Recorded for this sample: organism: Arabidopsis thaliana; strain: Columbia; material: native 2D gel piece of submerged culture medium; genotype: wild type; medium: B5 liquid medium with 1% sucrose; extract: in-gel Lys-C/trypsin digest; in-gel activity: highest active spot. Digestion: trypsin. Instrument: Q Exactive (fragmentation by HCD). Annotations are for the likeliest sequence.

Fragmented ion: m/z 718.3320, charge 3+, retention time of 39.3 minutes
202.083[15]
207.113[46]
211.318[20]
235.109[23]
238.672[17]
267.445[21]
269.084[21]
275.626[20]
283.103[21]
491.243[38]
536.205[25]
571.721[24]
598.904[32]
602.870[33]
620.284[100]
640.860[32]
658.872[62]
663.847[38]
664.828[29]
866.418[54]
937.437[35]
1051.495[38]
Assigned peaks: 491.243 is y4+; 620.284 is y5+; 866.418 is y7+; 1051.495 is y9+; 235.109 is b2+; 207.113 is a2+
Assignment: AYADGTQTFFNAFVEAMNR [0.90]
Mass error: +2.7 ppm | Cleavages seen: 5 of 18 | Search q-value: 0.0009 | Observed mass: 2151.974 Da | Order not fixed by the main ion series: A1-Y2, A3-F10, N11-A12, F13-V14, A16-R19